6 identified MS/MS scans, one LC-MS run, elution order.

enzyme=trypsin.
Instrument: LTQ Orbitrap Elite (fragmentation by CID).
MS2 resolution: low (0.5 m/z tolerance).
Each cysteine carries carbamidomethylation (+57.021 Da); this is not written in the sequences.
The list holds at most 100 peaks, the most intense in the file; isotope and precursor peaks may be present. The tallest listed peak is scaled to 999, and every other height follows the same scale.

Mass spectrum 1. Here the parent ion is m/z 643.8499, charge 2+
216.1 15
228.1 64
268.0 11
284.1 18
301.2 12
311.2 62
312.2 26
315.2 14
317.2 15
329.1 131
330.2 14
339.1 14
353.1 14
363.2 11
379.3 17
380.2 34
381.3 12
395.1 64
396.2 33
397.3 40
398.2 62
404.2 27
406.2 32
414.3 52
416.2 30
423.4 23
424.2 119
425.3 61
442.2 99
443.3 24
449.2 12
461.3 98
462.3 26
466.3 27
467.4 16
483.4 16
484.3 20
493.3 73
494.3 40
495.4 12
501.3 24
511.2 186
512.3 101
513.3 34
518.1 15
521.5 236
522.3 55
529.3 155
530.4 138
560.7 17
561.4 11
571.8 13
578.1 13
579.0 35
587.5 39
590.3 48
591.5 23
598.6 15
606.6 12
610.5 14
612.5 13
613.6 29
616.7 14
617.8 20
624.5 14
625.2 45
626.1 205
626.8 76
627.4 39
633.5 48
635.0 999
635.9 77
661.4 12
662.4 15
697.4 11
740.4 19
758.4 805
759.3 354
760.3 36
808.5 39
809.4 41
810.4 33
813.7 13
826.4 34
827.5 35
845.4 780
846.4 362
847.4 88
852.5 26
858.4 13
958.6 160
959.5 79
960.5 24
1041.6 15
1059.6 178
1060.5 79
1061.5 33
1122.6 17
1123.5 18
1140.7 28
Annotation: 635.0 -> prec-H2O^2+, 758.4 -> y7, 845.4 -> y8, 846.4 -> y8 13C, 759.3 -> y7 13C, 521.5 -> y10-H2O^2+, 511.2 -> b5-H2O, 1059.6 -> y10, 958.6 -> y9, 529.3 -> b5, 329.1 -> b3, 424.2 -> b4-H2O, 442.2 -> b4, 461.3 -> y4, 959.5 -> y9 13C, 1060.5 -> y10 13C, 228.1 -> b2, 311.2 -> b3-H2O, 414.3 -> a4, 590.3 -> y5, 809.4 -> b8-NH3, 808.5 -> b8-H2O, 827.5 -> y8-H2O, 826.4 -> b8, 1140.7 -> b11, 404.2 -> y3, 462.3 -> y4 13C, 501.3 -> a5, 591.5 -> y5 13C
Top candidate: LNTLSPAEGSK[Acetyl]K
Confidence in the match: secure
Alternative assignments: -
Matched intensity: 70%; Neutral mass: 1285.685 Da; Residues whose order the peaks leave open: L1-N2, P6-A7, S10-K11

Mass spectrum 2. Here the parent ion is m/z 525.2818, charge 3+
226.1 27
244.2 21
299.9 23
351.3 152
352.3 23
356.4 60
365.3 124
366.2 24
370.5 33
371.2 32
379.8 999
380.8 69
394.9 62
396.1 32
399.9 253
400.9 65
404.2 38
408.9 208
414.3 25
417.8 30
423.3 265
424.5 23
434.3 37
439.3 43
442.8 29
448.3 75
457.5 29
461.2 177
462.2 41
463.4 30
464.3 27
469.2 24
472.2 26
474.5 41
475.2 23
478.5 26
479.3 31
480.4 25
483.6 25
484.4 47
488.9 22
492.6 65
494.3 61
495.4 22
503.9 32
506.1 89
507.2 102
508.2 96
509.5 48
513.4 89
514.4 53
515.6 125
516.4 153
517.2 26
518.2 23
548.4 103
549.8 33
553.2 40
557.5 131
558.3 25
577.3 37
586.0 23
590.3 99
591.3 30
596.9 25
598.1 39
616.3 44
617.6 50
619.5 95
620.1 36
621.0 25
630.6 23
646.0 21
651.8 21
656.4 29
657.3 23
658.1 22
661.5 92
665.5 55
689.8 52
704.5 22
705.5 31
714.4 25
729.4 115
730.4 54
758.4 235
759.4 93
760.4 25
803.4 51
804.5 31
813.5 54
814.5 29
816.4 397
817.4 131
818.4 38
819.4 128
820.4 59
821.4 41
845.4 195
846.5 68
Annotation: 379.8 -> y7^2+, 816.4 -> b7, 423.3 -> y8^2+, 399.9 -> b7-H2O^2+, 758.4 -> y7, 408.9 -> b7^2+, 845.4 -> y8, 461.2 -> y4, 817.4 -> b7 13C, 557.5 -> b10^2+, 365.3 -> b6^2+, 729.4 -> b6, 548.4 -> b10-H2O^2+, 590.3 -> y5, 759.4 -> y7 13C, 846.5 -> y8 13C, 730.4 -> b6 13C, 616.3 -> b5, 462.2 -> y4 13C, 404.2 -> y3, 591.3 -> y5 13C
Top candidate: MRLNTLSPAEGSK[Acetyl]K
Confidence in the match: probable
Alternative assignments: -
Matched intensity: 52%; Neutral mass: 1572.824 Da; Residues whose order the peaks leave open: M1-T5, P8-A9, S12-K14

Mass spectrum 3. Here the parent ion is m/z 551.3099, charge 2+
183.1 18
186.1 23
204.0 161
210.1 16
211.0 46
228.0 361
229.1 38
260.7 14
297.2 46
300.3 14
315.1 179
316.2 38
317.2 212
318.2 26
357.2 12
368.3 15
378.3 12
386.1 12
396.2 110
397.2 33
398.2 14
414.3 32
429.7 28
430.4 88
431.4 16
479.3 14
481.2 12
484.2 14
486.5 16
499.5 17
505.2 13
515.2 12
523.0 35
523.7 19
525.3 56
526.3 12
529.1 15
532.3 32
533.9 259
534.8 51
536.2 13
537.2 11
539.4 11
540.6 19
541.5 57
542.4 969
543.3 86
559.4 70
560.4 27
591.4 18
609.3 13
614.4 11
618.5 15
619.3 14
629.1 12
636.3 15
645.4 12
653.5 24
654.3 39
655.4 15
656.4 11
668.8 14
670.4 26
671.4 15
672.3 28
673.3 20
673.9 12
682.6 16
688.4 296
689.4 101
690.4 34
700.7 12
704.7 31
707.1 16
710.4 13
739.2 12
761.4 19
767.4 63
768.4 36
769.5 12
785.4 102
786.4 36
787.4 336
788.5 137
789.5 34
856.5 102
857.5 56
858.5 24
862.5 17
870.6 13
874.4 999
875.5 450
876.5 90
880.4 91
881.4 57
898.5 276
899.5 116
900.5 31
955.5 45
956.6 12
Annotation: 874.4 -> y8, 542.4 -> prec-H2O^2+, 875.5 -> y8 13C, 228.0 -> b2, 787.4 -> y7, 688.4 -> y6, 898.5 -> b8, 317.2 -> y3, 315.1 -> b3, 204.0 -> y2, 788.5 -> y7 13C, 899.5 -> b8 13C, 396.2 -> b4-H2O, 785.4 -> b7, 856.5 -> y8-H2O, 689.4 -> y6 13C, 880.4 -> b8-H2O, 430.4 -> y4, 559.4 -> y5, 767.4 -> b7-H2O, 525.3 -> b5-H2O, 297.2 -> b3-H2O, 211.0 -> b2-NH3, 955.5 -> b9, 654.3 -> b6-H2O, 786.4 -> b7 13C, 414.3 -> b4, 672.3 -> b6, 560.4 -> y5 13C, 670.4 -> y6-H2O, 186.1 -> y2-H2O, 431.4 -> y4 13C, 655.4 -> b6-H2O 13C, 671.4 -> y6-H2O 13C, 956.6 -> b9 13C
Top candidate: GK[Acetyl]SVEEILGK
Confidence in the match: secure
Alternative assignments: -
Matched intensity: 77%; Neutral mass: 1100.605 Da; Residues whose order the peaks leave open: G1-K2

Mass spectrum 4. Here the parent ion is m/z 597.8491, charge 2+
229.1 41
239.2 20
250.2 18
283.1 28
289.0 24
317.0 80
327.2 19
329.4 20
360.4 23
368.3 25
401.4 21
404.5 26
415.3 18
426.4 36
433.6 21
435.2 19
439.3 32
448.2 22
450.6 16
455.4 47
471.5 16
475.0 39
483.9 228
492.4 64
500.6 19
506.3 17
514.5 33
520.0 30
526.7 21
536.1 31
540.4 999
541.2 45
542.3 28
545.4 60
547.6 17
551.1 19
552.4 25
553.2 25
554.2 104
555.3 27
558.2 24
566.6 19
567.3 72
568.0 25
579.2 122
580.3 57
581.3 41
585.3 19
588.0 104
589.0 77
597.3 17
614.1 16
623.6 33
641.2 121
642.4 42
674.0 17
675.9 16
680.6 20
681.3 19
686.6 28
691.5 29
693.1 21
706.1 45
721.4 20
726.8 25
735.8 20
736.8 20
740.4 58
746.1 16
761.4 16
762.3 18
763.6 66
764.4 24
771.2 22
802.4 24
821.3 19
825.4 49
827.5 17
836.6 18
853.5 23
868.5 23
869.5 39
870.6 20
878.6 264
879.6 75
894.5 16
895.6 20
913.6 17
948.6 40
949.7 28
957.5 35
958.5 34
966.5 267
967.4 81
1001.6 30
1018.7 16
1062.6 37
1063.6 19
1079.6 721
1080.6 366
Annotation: 540.4 -> b10^2+, 1079.6 -> b10, 1080.6 -> y10, 966.5 -> b9, 878.6 -> y8, 483.9 -> b9^2+, 641.2 -> b6, 554.2 -> y5, 967.4 -> b9 13C, 317.0 -> b3, 879.6 -> y8 13C, 740.4 -> b7, 455.4 -> y4, 229.1 -> y2, 948.6 -> b9-H2O, 949.7 -> b9-H2O 13C, 555.3 -> y5 13C, 289.0 -> a3, 853.5 -> b8
Top candidate: NAMPGK[Acetyl]VLLIP
Confidence in the match: secure
Alternative assignments: -
Matched intensity: 60%; Neutral mass: 1193.684 Da; Residues whose order the peaks leave open: A2-M3, P4-K6

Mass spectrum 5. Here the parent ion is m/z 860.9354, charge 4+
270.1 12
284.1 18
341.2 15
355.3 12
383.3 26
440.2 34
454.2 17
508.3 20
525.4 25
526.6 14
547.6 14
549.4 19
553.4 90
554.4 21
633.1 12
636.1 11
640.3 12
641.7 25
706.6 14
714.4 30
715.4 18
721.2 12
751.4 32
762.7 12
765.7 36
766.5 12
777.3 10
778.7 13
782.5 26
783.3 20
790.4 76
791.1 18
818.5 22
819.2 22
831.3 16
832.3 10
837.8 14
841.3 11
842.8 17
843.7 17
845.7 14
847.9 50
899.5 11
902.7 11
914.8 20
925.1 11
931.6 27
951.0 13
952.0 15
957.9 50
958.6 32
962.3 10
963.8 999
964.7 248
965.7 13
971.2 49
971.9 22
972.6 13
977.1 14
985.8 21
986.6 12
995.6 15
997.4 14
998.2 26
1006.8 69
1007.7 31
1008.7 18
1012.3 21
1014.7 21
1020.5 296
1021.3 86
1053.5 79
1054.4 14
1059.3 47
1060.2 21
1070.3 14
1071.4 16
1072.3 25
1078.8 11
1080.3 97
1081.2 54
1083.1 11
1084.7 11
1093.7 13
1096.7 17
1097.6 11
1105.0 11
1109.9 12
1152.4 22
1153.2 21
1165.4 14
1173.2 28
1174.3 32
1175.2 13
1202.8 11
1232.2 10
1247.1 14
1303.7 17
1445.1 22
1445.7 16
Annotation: 1020.5 -> y25^3+, 1080.3 -> y18^2+, 1006.8 -> y17^2+, 971.2 -> y16^2+, 751.4 -> y6, 1173.2 -> y19^2+, 383.3 -> b4
Top candidate: LGIVKPWNSTWFANTK[Acetyl]EFADNLDSDFKVR
Confidence in the match: probable
Alternative assignments: LGIVK[Acetyl]PWNSTWFANTKEFADNLDSDFKVR - outside chance
Matched intensity: 16%; Neutral mass: 3439.712 Da; Residues whose order the peaks leave open: L1-V4, K5-T10, N14-D23, S24-R29

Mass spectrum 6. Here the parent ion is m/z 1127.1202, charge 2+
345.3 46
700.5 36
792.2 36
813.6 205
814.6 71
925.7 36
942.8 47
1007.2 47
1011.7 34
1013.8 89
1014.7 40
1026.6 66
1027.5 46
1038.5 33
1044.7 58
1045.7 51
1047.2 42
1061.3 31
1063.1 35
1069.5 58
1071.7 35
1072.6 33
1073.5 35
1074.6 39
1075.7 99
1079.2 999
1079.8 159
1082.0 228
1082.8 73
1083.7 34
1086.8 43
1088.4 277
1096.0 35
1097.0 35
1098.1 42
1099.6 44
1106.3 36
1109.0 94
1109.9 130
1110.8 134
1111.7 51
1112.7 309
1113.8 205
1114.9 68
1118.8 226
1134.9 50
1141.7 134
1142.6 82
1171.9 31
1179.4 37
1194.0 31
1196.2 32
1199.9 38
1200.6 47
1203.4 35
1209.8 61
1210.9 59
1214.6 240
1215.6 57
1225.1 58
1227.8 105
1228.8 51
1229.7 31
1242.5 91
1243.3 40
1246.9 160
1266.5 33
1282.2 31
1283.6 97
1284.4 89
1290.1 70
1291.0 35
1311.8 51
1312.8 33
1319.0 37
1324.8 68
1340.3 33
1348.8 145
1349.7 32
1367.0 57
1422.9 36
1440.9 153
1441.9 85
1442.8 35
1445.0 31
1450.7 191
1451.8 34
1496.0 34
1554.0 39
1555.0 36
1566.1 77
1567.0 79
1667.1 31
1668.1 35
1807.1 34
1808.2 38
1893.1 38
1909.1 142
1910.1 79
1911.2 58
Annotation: 1112.7 -> y10, 1113.8 -> y10 13C, 813.6 -> y7, 1440.9 -> b14, 1909.1 -> b18, 1141.7 -> b11, 1227.8 -> y11, 1013.8 -> y9, 1441.9 -> b14 13C, 1142.6 -> b11 13C, 1910.1 -> b18 13C, 814.6 -> y7 13C, 1026.6 -> b10, 1209.8 -> y11-H2O, 1228.8 -> y11 13C, 1311.8 -> b13, 942.8 -> y8, 345.3 -> y3, 1027.5 -> b10 13C, 1047.2 -> y20^2+, 1014.7 -> y9 13C, 1554.0 -> b15, 1808.2 -> y17-NH3 13C, 1422.9 -> b14-H2O, 1555.0 -> b15 13C, 792.2 -> y14^2+, 925.7 -> y8-NH3, 700.5 -> y6, 1807.1 -> y17-NH3, 1312.8 -> b13 13C
Top candidate: CGIVGAIAQRDVAEILLEGLR
Confidence in the match: secure
Alternative assignments: -
Matched intensity: 30%; Neutral mass: 2252.226 Da; Residues whose order the peaks leave open: G2-I7, A8-R10, L16-E18, G19-R21